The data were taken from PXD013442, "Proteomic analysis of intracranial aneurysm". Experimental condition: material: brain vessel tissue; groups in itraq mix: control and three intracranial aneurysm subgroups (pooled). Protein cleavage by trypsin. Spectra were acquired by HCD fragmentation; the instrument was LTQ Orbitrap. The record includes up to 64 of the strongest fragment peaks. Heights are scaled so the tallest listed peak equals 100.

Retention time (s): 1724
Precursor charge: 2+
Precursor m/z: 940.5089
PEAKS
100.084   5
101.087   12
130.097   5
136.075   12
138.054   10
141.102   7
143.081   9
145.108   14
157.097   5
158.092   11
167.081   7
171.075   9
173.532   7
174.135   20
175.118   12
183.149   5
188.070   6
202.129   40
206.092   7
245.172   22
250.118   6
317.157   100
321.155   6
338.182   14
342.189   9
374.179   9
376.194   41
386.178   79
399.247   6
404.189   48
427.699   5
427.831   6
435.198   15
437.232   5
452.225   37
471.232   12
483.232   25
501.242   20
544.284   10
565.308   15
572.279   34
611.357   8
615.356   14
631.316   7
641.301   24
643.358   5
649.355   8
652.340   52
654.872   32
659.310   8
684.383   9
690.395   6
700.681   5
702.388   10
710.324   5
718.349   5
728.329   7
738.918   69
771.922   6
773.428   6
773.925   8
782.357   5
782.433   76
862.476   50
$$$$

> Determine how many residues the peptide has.
It contains 15 residues.

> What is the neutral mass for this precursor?
The expression (m/z − 1.00728) × 2 evaluates to 1879.003 Da.

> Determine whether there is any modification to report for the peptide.
Yes, the peptide bears an iTRAQ 4-plex tag on the N-terminus and an iTRAQ 4-plex tag on K8.

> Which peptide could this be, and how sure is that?
[+144.1021]-GDSPASSK[+144.1021]PISINYR
Reliability: firm, 99%

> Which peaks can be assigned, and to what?
Y immonium = 136.075; whole tag = 145.108; y1-NH3 = 158.092; a1 = 174.135; y1 = 175.118; b1 = 202.129; b2 = 317.157; y2-NH3 = 321.155; y2 = 338.182; a3 = 376.194; b3-H2O = 386.178; b3 = 404.189; y3-NH3 = 435.198; y3 = 452.225; b4-H2O = 483.232; b4 = 501.242; a5 = 544.284; y4 = 565.308; b5 = 572.279; y9 2+ = 611.357; int. PASSK[+144.1021] = 615.356; a6 = 631.316; b6-H2O = 641.301; b11-H2O 2+ = 649.355; y5 = 652.340; y10 2+ = 654.872; b6 = 659.310; y11 2+ = 690.395; b7-H2O = 728.329; y12 2+ = 738.918; b13 2+ = 771.922; y13-H2O 2+ = 773.428; y13-NH3 2+ = 773.925; y13 2+ = 782.433; y7 = 862.476

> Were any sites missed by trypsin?
Count: 0.

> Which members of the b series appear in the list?
b1, b2, b3, b4, b5, b6 and b13.

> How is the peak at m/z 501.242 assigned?
The identity of the m/z 501.242 peak is b4: the first 4 residues (GDSP), charge 1+.

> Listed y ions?
y1, y2, y3, y4, y5, y7, y9, y10, y11, y12 and y13.